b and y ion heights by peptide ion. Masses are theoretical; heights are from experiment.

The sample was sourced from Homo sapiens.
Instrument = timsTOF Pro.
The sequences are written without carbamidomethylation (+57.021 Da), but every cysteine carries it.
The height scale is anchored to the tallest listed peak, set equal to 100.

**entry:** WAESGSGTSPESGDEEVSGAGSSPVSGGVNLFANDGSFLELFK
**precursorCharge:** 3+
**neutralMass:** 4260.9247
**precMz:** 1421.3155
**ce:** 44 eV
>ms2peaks
536.308|43% [y4], 649.392|42% [y5], 675.273|26% [b7], 863.353|100% [b9], 1056.044|44% [y20++], 1169.584|48% [y10],
1171.587|77% [y23++], 1235.616|96% [y25++], 1240.621|50% [y11]
//

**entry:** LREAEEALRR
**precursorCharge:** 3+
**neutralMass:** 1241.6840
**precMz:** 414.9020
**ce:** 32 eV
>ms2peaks
258.174|58% [y4++], 422.735|100% [y7++], 470.272|60% [b4], 599.315|73% [b5], 644.384|50% [y5], 728.357|34% [b6],
799.394|51% [b7], 844.464|25% [y7]
//

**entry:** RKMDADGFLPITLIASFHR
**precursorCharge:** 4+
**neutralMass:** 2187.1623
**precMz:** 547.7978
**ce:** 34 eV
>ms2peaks
309.161|10% [y5++], 312.178|54% [y2], 459.246|8% [y3], 461.216|65% [b8++], 531.271|46% [b4], 546.278|38% [y4],
602.308|78% [b5], 617.315|100% [y5], 673.350|65% [b12++], 717.335|56% [b6], 730.399|31% [y6], 843.484|51% [y7],
921.425|17% [b8], 944.531|34% [y8], 1007.533|56% [b18++], 1034.509|43% [b9], 1057.615|38% [y9]
//

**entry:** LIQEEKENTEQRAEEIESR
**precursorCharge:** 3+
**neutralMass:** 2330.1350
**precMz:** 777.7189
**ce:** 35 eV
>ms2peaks
262.151|43% [y2], 355.234|100% [b3], 484.277|56% [b4], 559.283|70% [y9++], 613.319|62% [b5], 623.805|78% [y10++],
633.320|77% [y5], 749.878|42% [b12++], 795.871|66% [y13++], 833.400|60% [y7], 870.457|48% [b7], 924.440|75% [y15++],
970.982|56% [b16++], 984.500|27% [b8], 988.961|98% [y16++], 989.501|79% [y8], 1052.991|52% [y17++]
//

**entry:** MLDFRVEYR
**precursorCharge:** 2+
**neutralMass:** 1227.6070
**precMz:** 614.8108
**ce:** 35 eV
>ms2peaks
338.182|100% [y2], 360.159|63% [b3], 467.225|71% [y3], 566.293|77% [y4], 762.397|57% [b6], 891.439|81% [b7],
1054.503|53% [b8]
//

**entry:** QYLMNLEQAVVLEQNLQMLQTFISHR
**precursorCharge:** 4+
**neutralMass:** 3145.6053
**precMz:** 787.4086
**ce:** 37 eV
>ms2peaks
405.213|81% [b3], 501.280|67% [y8++], 512.294|58% [y4], 650.297|9% [b5], 659.362|33% [y5], 744.393|81% [y12++],
760.410|38% [y6], 763.381|43% [b6], 808.422|60% [y13++], 872.944|100% [y14++], 888.469|66% [y7], 892.423|50% [b7],
929.486|75% [y15++], 979.020|7% [y16++], 1001.553|8% [y8], 1020.482|27% [b8], 1028.554|59% [y17++], 1064.073|90% [y18++],
1091.519|44% [b9], 1132.593|46% [y9]
//

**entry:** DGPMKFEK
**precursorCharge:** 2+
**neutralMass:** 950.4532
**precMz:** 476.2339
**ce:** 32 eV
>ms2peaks
423.224|84% [y3], 551.319|67% [y4], 682.359|100% [y5], 779.412|71% [y6], 805.355|63% [b7]
//

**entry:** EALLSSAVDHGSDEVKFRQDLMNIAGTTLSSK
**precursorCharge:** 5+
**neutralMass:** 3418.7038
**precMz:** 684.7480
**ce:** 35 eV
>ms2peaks
314.171|80% [b3], 434.261|91% [y4], 496.275|94% [y10++], 672.356|30% [b7], 693.378|62% [y7], 706.320|95% [b14++],
764.415|100% [y8], 877.499|98% [y9], 955.512|95% [y17++], 1023.511|81% [b10], 1149.572|63% [b21++]
//